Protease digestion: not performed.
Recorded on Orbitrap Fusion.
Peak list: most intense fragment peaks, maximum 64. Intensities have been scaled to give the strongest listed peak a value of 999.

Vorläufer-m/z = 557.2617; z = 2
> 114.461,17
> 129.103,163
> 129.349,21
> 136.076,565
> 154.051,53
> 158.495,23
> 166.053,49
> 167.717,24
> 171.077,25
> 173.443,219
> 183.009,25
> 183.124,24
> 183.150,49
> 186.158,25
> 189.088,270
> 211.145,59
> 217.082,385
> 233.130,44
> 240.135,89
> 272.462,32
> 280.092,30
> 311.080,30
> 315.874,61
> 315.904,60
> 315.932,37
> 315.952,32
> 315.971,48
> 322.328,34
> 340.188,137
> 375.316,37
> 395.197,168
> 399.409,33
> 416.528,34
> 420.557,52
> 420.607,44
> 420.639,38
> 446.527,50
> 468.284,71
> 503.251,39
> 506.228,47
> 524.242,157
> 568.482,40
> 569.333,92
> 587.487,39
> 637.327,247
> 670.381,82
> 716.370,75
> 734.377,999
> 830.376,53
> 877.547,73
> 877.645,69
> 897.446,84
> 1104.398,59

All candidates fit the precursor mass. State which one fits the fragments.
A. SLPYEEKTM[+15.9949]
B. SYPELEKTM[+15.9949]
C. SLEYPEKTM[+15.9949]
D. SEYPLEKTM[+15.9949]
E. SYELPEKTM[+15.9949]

SEYPLEKTM[+15.9949] (D).

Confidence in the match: firm
Annotated peaks: 136.076 [immonium Y]; 166.053 [y1]; 183.150 [int. PL-CO]; 189.088 [a2]; 211.145 [int. PL]; 217.082 [b2]; 340.188 [int. PLE]; 395.197 [y3]; 468.284 [int. PLEK]; 503.251 [int. EYPL]; 506.228 [y4-H2O]; 524.242 [y4]; 569.333 [int. PLEKT]; 637.327 [y5]; 670.381 [y6-CH4SO]; 716.370 [y6-H2O]; 734.377 [y6]; 897.446 [y7]